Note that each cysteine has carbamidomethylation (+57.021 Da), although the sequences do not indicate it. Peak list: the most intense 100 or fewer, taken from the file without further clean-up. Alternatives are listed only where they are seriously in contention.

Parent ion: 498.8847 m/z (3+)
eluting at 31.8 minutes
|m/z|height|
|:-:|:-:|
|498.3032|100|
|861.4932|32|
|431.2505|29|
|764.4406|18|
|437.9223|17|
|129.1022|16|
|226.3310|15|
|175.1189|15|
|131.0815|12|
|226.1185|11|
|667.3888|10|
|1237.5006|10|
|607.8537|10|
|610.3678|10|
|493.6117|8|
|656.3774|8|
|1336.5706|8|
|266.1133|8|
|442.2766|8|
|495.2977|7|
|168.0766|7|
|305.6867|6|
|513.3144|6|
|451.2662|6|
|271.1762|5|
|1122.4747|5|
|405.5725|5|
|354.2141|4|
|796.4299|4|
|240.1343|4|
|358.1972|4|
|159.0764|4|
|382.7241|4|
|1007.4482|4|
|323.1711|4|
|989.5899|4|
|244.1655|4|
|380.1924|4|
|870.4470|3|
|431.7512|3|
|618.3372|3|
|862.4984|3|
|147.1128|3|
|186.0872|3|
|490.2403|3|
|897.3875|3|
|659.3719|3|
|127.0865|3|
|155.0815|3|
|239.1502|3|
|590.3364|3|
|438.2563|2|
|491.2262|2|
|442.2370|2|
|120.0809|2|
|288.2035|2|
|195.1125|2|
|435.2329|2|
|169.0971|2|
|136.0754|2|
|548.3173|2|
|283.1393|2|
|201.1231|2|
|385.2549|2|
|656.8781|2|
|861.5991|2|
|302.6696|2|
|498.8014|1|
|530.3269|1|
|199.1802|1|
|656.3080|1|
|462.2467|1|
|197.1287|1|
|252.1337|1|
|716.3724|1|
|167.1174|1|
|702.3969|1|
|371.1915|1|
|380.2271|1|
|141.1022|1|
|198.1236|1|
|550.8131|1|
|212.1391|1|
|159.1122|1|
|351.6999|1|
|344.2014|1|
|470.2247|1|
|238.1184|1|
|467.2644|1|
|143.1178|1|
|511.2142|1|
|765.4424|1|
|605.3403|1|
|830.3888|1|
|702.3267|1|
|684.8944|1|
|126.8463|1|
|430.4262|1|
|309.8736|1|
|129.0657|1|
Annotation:
  175.1189 y1
  302.6696 y4^2
  1007.4482 y7
  1122.4747 y8
  1237.5006 y9
  1336.5706 y10
  159.0764 b2
  702.3267 y5-NH3
  830.3888 y6-NH3
  240.1343 b3-H2O
  131.0815 a2
Candidates, best first:
#1 SAVDDCQDSWRR | 99%
Modifications: only the fixed ones
Chemical formula: C59H91N21O23S
Precursor error: +0.4 ppm
Backbone bonds with an ion: 6 of 11
Precursor neutral mass: 1493.632 Da
Stretches of unproven order: S1-A2, C6-D8, S9-R11
Further peaks fit a co-eluting peptide: QGPPQKPPGPAGPIR (3+), giving b2 186.0872, b3 283.1393, y2 288.2035, b4 380.1924, y3 385.2549, y4 442.2766, y5 513.3144, y6 610.3678, y7 667.3888, y8 764.4406, y9 861.4932, y10 989.5899

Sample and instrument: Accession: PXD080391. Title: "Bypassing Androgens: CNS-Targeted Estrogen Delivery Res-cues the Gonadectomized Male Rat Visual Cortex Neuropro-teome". Species: Rattus norvegicus. Experimental condition: strain: Brown Norway; material: visual cortex; treatment: orchiectomy. Peptides were generated by digestion with trypsin. Instrument: Orbitrap Exploris 480.